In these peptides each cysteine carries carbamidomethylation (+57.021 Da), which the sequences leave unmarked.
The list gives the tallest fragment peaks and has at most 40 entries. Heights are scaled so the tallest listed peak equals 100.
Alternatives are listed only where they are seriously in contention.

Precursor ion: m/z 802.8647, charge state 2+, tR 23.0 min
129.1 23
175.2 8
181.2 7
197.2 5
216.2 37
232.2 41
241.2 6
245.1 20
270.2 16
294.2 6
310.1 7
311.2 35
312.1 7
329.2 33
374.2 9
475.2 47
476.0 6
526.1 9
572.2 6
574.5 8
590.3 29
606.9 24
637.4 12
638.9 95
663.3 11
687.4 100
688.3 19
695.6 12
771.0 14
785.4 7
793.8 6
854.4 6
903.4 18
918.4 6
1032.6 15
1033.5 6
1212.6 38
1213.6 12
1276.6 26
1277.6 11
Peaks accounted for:
175.2 y1
232.2 y2
475.2 y5
590.3 y6
687.4 y7
903.4 y9
1032.6 y10
1276.6 y12
638.9 y12++
695.6 y13++
216.2 b2
329.2 b3
918.4 b8
572.2 y6-H2O
311.2 b3-H2O
793.8 prec-H2O++
476.0 y5 13C
688.3 y7 13C
1033.5 y10 13C
1277.6 y12 13C
Peptide call: SKLPM(ox)ETDPDAGDGR
Confidence: 0.99
PTMs: oxidation on M5 | Mass error: +0.0 ppm | Share of listed intensity explained: 69% | Cleavages seen: 9 of 14 | Source protein: Protein translocase subunit SecA 2 (secA2, A0QYG9) | Organism: Mycolicibacterium smegmatis | Residues whose order the peaks leave open: S1-K2, P4-M5, T7-D8, A11-D13

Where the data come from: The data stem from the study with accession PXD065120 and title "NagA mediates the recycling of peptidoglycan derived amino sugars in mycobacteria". Organism(s): Mycolicibacterium smegmatis. Sample conditions: material: whole cells; medium: Middlebrook 7H9; time: mid-exponential phase (OD600 0.8); genotype: wild type. Digestion protease: trypsin. Measurements were performed with Orbitrap Fusion as the instrument. Fragments were measured at unit resolution, so match them within 0.5 m/z.